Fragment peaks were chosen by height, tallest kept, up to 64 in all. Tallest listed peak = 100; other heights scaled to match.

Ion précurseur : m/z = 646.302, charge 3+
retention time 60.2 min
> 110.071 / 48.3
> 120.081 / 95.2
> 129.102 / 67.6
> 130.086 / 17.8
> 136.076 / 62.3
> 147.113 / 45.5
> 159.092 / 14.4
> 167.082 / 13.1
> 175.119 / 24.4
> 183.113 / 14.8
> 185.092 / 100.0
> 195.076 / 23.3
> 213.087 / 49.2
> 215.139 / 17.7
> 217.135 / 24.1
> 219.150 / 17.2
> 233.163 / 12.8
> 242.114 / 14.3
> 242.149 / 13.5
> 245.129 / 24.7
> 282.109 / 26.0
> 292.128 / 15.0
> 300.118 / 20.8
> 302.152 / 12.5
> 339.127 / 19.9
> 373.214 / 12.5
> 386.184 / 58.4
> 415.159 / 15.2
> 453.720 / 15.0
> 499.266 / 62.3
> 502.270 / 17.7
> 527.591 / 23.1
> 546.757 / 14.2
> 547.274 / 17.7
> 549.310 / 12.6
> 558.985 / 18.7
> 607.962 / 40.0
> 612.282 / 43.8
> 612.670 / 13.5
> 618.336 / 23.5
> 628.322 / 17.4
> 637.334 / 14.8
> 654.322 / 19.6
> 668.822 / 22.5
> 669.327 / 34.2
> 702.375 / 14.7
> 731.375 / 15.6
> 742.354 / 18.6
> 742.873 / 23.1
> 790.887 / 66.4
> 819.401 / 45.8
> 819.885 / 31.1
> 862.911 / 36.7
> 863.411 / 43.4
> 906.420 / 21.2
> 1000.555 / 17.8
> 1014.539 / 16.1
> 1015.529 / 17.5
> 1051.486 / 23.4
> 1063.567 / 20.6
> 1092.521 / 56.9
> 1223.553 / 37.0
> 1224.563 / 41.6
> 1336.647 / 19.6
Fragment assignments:
a2	185.092
Imm-F	120.081
y1-H2O	129.102
y13²⁺	790.887
y9	1092.521
b2	213.087
Imm-H	110.071
y14²⁺	819.401
y1	147.113
y10²⁺	612.282
y15²⁺+i	863.411
y10+i	1224.563
y16³⁺	607.962
y10	1223.553
y15²⁺	862.911
y11²⁺+i	669.327
b3-H2O	282.109
int. PF	245.129
int. PF-CO	217.135
b2-H2O	195.076
y11²⁺	668.822
y7	906.420
b3	300.118
b4-H2O	339.127
y11	1336.647
y5	654.322
y12²⁺	742.354
y1-NH3	130.086
y7²⁺	453.720
int. PSG	242.114
y9²⁺	546.757
int. GPF	302.152
Likeliest peptide: DPSGPFLMSVDHC(+57.02)FSIK 0.99
Mods: carbamidomethylation on C13; Chemical formula: C86H129N21O26S2; Bond coverage: 11 of 16; Protein: Selenocysteine-specific elongation factor (EEFSEC, P57772); Species: Homo sapiens; Neutral mass: 1935.884 Da; Order not shown by the fragments: S9-V10, D11-H12, C13-I16

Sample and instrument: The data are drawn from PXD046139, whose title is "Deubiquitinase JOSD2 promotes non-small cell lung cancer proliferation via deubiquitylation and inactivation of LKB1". Organism: Homo sapiens. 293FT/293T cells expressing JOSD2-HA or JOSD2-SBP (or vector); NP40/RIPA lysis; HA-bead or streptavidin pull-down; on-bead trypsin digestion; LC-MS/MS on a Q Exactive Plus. Sample details: material: cell lysate affinity pull-down. Digested with trypsin. Instrument and fragmentation method: Q Exactive Plus, HCD.